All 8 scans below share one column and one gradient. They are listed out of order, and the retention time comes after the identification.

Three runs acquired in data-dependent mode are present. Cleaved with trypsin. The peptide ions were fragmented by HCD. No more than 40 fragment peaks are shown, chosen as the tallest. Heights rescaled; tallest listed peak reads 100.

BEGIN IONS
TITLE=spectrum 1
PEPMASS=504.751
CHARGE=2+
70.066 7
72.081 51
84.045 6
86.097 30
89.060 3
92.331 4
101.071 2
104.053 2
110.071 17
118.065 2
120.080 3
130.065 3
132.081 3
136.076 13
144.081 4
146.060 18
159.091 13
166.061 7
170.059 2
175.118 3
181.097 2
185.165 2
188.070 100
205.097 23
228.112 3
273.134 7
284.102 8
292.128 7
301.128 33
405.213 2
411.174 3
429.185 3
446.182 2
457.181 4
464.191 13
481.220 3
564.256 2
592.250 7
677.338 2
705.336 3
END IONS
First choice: YHYQLVW (99%)
Interpreted peaks: 72.081 (imm V) | 84.045 (imm Q-NH3) | 86.097 (imm L/I) | 101.071 (imm Q) | 110.071 (imm H) | 136.076 (imm Y) | 159.091 (imm W) | 205.097 (y1) | 273.134 (a2) | 292.128 (YQ internal) | 301.128 (b2) | 405.213 (YQL internal) | 429.185 (HYQ internal) | 446.182 (b3-H2O) | 464.191 (b3) | 564.256 (a4) | 592.250 (b4) | 677.338 (a5) | 705.336 (b5)
Eluted at 25.3 min

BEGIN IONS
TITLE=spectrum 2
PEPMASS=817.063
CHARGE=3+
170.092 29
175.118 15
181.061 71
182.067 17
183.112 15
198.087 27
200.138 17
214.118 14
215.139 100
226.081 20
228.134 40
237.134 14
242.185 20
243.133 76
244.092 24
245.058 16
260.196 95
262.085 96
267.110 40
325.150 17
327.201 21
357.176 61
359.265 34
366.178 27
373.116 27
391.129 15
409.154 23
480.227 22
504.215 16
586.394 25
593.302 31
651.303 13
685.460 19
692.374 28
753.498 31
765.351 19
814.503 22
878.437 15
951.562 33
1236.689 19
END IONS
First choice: LENM[+15.9949]FANM[+15.9949]TEGEVHEVNIVLK (99%)
Interpreted peaks: 215.139 (a2) | 242.185 (y2-H2O) | 243.133 (b2) | 260.196 (y2) | 327.201 (VNI internal) | 357.176 (b3) | 359.265 (y3) | 366.178 (EVH internal) | 373.116 (ENM[+15.9949]-H2O internal) | 391.129 (ENM[+15.9949] internal) | 409.154 (NM[+15.9949]F internal) | 504.215 (b4) | 586.394 (y5) | 685.460 (y6) | 814.503 (y7) | 951.562 (y8) | 1236.689 (y11)
Eluted at 23.9 min

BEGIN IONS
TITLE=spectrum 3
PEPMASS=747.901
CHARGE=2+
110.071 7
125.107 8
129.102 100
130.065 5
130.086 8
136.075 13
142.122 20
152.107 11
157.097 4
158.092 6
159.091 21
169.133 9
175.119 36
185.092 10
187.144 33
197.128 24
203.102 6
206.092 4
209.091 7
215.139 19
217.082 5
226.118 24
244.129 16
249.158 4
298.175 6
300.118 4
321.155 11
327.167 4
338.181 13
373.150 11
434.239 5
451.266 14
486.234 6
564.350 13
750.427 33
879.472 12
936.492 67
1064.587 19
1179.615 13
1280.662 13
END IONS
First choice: LTTDKGEWLLYR (99%)
Interpreted peaks: 136.075 (imm Y) | 158.092 (y1-NH3) | 159.091 (imm W) | 175.119 (y1) | 185.092 (TT-H2O internal) | 187.144 (a2) | 197.128 (b2-H2O) | 203.102 (TT internal) | 215.139 (b2) | 217.082 (TD internal) | 244.129 (DK internal) | 298.175 (b3-H2O) | 321.155 (y2-NH3) | 338.181 (y2) | 373.150 (GEW internal) | 434.239 (y3-NH3) | 451.266 (y3) | 486.234 (GEWL internal) | 564.350 (y4) | 750.427 (y5) | 879.472 (y6) | 936.492 (y7) | 1064.587 (y8) | 1179.615 (y9) | 1280.662 (y10)
Eluted at 22.2 min

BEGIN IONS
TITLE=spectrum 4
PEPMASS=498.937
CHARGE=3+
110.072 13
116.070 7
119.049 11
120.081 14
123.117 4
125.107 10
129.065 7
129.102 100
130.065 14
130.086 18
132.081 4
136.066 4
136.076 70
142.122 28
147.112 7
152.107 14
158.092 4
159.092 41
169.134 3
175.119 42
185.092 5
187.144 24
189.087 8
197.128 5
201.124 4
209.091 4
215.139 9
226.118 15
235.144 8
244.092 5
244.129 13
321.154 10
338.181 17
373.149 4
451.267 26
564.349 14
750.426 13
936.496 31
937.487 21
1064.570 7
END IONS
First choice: LTTDKGEWLLYR (99%)
Interpreted peaks: 136.076 (imm Y) | 158.092 (y1-NH3) | 159.092 (imm W) | 175.119 (y1) | 187.144 (a2) | 197.128 (b2-H2O) | 215.139 (b2) | 244.129 (DK internal) | 321.154 (y2-NH3) | 338.181 (y2) | 373.149 (GEW internal) | 451.267 (y3) | 564.349 (y4) | 750.426 (y5) | 936.496 (y7) | 1064.570 (y8)
Eluted at 22.4 min

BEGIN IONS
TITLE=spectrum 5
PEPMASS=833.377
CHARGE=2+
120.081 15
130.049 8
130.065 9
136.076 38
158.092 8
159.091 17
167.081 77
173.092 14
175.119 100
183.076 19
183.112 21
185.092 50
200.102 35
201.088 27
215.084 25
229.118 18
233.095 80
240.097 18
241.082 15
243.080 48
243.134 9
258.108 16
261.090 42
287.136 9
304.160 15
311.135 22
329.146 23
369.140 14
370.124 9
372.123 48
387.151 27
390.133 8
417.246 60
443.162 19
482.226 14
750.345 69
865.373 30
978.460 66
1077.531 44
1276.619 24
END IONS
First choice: EMEAQVLDSMDLER (99%)
Interpreted peaks: 158.092 (y1-NH3) | 173.092 (EA-CO internal) | 175.119 (y1) | 183.076 (EA-H2O internal) | 200.102 (AQ internal) | 201.088 (EA internal) | 229.118 (LD internal) | 233.095 (a2) | 243.080 (b2-H2O) | 243.134 (LE internal) | 261.090 (b2) | 287.136 (y2-NH3) | 304.160 (y2) | 311.135 (EAQ-H2O internal) | 329.146 (EAQ internal) | 372.123 (b3-H2O) | 390.133 (b3) | 417.246 (y3) | 443.162 (b4-H2O) | 750.345 (y6) | 865.373 (y7) | 978.460 (y8) | 1077.531 (y9) | 1276.619 (y11)
Eluted at 24.9 min

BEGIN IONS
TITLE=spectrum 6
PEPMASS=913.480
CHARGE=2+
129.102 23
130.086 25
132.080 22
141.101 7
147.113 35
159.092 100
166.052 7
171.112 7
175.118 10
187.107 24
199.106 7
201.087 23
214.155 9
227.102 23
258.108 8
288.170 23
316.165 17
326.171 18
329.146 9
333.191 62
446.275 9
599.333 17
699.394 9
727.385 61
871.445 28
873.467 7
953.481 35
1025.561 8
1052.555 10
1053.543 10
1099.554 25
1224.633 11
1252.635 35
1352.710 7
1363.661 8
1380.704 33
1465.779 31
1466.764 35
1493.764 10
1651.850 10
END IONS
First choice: RLNSQQPEVAEQLWK (99%)
Interpreted peaks: 129.102 (y1-H2O) | 130.086 (y1-NH3) | 147.113 (y1) | 159.092 (imm W) | 171.112 (VA internal) | 199.106 (PE-CO internal) | 201.087 (AE internal) | 227.102 (PE internal) | 258.108 (EQ internal) | 316.165 (y2-NH3) | 326.171 (PEV internal) | 329.146 (AEQ internal) | 333.191 (y2) | 446.275 (y3) | 599.333 (b5) | 699.394 (a6) | 727.385 (b6) | 873.467 (y7) | 953.481 (b8) | 1052.555 (b9) | 1224.633 (a11) | 1252.635 (b11) | 1363.661 (b12-NH3) | 1380.704 (b12) | 1465.779 (a13) | 1493.764 (b13) | 1651.850 (y14-H2O)
Eluted at 20.0 min

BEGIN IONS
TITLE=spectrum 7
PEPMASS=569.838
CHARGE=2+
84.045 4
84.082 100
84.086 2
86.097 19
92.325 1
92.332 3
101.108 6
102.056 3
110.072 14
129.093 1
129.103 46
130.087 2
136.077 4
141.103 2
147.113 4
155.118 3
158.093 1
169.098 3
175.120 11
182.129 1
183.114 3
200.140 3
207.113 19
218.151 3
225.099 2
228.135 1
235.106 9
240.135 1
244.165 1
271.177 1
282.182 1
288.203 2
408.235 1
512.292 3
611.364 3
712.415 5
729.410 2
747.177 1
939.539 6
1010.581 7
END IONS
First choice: KAGGLTVSHLR (99%)
Interpreted peaks: 84.082 (imm K-NH3) | 86.097 (imm L/I) | 101.108 (a1) | 110.072 (imm H) | 158.093 (y1-NH3) | 175.120 (y1) | 182.129 (b2-H2O) | 183.114 (b2-NH3) | 200.140 (b2) | 228.135 (GGL internal) | 240.135 (b3-NH3) | 271.177 (y2-NH3) | 288.203 (y2) | 408.235 (y3-NH3) | 512.292 (y4) | 611.364 (y5) | 712.415 (y6) | 939.539 (y9) | 1010.581 (y10)
Eluted at 13.0 min

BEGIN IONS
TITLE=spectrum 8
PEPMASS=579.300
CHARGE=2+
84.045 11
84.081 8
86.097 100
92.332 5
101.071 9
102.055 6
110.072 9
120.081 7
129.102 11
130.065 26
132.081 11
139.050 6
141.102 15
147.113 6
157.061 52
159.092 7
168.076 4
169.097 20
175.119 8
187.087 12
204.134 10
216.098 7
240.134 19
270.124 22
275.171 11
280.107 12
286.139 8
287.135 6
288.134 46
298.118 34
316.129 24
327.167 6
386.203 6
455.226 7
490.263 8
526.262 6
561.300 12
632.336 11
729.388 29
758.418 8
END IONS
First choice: EWLPAASQAGK (99%)
Interpreted peaks: 84.045 (imm E-H2O) | 84.081 (imm K-NH3) | 86.097 (imm L/I) | 101.071 (imm Q) | 102.055 (a1) | 129.102 (y1-H2O) | 141.102 (PA-CO internal) | 147.113 (y1) | 159.092 (imm W) | 169.097 (PA internal) | 204.134 (y2) | 216.098 (SQ internal) | 240.134 (PAA internal) | 275.171 (y3) | 287.135 (ASQ internal) | 288.134 (a2) | 298.118 (b2-H2O) | 316.129 (b2) | 327.167 (PAAS internal) | 386.203 (y4-NH3) | 455.226 (PAASQ internal) | 490.263 (y5) | 526.262 (b4) | 561.300 (y6) | 632.336 (y7) | 729.388 (y8)
Eluted at 18.1 min